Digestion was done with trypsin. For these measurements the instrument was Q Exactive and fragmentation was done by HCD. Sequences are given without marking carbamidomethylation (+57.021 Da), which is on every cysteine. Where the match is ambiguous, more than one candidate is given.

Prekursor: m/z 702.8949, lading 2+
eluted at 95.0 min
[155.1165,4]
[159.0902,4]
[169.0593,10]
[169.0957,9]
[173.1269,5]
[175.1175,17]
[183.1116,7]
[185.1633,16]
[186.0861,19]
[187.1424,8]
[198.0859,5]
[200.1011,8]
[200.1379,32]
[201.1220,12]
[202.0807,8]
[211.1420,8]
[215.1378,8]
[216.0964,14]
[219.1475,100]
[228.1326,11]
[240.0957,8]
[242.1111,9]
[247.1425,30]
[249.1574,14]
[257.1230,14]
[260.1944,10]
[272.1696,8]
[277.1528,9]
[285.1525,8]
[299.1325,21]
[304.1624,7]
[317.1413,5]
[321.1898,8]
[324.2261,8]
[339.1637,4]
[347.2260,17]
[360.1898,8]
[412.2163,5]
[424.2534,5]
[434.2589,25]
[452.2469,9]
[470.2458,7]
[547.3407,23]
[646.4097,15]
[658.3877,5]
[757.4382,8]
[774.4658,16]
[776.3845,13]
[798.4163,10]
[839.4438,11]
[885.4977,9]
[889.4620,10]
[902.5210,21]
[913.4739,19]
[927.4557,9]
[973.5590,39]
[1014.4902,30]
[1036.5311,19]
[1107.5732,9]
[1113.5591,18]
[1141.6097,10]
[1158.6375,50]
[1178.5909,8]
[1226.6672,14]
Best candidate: FVGQAQQVLSSIK
Estimated confidence: 0.99
Alternatives: none
PTMs: none | Calculated monoisotopic mass: 1403.7773 Da | Error: -1.4 ppm | Bond coverage: 10 of 12 | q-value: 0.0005 | Measured neutral mass: 1403.775 Da
Fragment annotation:
| m/z | ion |
|---|---|
| 260.1944 | y2 |
| 347.2260 | y3 |
| 434.2589 | y4 |
| 547.3407 | y5 |
| 646.4097 | y6 |
| 774.4658 | y7 |
| 902.5210 | y8 |
| 973.5590 | y9 |
| 1158.6375 | y11 |
| 247.1425 | b2 |
| 304.1624 | b3 |
| 757.4382 | y7-NH3 |
| 885.4977 | y8-NH3 |
| 1141.6097 | y11-NH3 |
| 219.1475 | a2 |
| 173.1269 | internal LS-CO |
| 183.1116 | internal LS-H2O |
| 186.0861 | internal GQ |
| 200.1011 | internal QA |
| 200.1379 | internal QV-CO |
| 201.1220 | internal LS |
| 228.1326 | internal QV |
| 257.1230 | internal QQ |
| 285.1525 | internal VGQ |